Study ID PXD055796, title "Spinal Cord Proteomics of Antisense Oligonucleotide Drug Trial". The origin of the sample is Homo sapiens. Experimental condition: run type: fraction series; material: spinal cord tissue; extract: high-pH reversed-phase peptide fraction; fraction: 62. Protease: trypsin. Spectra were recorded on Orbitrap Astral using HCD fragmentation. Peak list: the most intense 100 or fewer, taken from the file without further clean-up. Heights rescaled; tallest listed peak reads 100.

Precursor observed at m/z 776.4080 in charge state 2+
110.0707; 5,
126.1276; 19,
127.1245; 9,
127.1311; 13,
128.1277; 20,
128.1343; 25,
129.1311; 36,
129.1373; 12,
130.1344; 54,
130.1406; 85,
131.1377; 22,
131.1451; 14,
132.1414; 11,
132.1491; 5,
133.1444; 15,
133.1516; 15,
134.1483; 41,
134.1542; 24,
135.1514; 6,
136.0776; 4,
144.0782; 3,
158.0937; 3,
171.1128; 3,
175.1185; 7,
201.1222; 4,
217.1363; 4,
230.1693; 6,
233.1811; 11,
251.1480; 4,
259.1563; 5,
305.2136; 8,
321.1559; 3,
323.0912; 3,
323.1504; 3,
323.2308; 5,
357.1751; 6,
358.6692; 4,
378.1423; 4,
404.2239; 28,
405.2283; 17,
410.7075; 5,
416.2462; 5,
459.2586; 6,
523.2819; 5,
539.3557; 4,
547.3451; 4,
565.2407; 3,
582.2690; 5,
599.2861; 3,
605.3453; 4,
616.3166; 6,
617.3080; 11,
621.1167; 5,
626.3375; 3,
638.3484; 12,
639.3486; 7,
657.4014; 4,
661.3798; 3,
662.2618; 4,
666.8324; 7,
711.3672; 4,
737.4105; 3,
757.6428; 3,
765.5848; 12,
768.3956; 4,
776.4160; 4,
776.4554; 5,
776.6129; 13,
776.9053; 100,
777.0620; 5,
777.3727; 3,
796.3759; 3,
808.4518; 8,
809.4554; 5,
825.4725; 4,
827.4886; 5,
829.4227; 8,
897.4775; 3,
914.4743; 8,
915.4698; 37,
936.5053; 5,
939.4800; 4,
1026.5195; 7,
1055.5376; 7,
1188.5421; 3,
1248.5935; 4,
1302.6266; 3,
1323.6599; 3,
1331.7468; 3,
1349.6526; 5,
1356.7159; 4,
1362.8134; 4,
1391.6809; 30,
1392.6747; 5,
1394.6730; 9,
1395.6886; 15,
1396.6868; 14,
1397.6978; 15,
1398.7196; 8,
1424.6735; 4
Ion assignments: 126.1276 -> tag reporter | 127.1245 -> tag reporter | 127.1311 -> tag reporter | 128.1277 -> tag reporter | 128.1343 -> tag reporter | 129.1311 -> tag reporter | 129.1373 -> tag reporter | 130.1344 -> tag reporter | 130.1406 -> tag reporter | 131.1377 -> tag reporter | 131.1451 -> tag reporter | 132.1414 -> tag reporter | 132.1491 -> tag reporter | 133.1444 -> tag reporter | 133.1516 -> tag reporter | 134.1483 -> tag reporter | 134.1542 -> tag reporter | 135.1514 -> tag reporter | 158.0937 -> y1-NH3 | 175.1185 -> y1 | 305.2136 -> intact tag | 404.2239 -> y3 | 405.2283 -> y3 13C | 599.2861 -> y5-NH3 | 616.3166 -> y5 | 638.3484 -> b3 | 639.3486 -> b3 13C | 737.4105 -> b4 | 808.4518 -> b5 | 809.4554 -> b5 13C | 914.4743 -> y8 | 936.5053 -> b6
Sequences that fit:
1. [TMTpro]-FADVAQPDQTR - 99%
Elemental formula: C61[13C]7H107N17[15N]2O22
Calculated mass: 1550.8014 Da
Mass error: +0.1 ppm
Explained intensity: 52%
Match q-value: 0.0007
Source protein: rRNA 2'-O-methyltransferase fibrillarin (FBL, P22087)
Residues: 234-244
Measured neutral mass: 1550.801 Da